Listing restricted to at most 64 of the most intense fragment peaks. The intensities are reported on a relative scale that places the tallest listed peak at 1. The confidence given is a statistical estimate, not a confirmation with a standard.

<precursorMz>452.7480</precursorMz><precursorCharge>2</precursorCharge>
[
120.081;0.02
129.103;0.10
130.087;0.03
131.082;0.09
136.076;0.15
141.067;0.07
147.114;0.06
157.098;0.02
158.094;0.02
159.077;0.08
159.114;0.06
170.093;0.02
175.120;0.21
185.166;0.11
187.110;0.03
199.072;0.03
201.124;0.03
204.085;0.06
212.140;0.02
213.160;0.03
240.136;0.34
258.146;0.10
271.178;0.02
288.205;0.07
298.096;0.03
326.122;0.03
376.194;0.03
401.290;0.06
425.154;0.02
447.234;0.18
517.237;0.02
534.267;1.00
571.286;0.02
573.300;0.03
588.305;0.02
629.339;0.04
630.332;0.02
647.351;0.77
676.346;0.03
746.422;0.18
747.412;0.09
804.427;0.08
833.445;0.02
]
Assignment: ASVLSANSR (confidence 0.99)
Modifications: none
Formula: C36H65N13O14
Calculated mass: 903.4774 Da
Backbone bonds with an ion: 7 of 8
Precursor neutral mass: 903.481 Da
Residues whose order the peaks leave open: N7-S8
Explained peaks:
y1: 175.120
y3: 376.194
y4: 447.234
y5: 534.267
y6: 647.351
y7: 746.422
y8: 833.445
b2: 159.077
b3: 258.146
y1-NH3: 158.094
y5-NH3: 517.237
y6-H2O: 629.339
b2-H2O: 141.067
b3-H2O: 240.136
a2: 131.082
int. SV-CO: 159.114
int. VL-CO: 185.166
int. SV: 187.110
int. LS: 201.124
int. VL: 213.160

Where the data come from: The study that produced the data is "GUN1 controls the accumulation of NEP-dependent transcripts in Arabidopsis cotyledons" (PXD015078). Organism: Arabidopsis thaliana. Experimental condition: strain: Col-0; genotype: wild type; material: seedlings (cotyledons); treatment: lincomycin; time: 6 days after sowing; extract: soluble protein fraction. Peptides were produced with trypsin as the protease. Instrument | Q Exactive.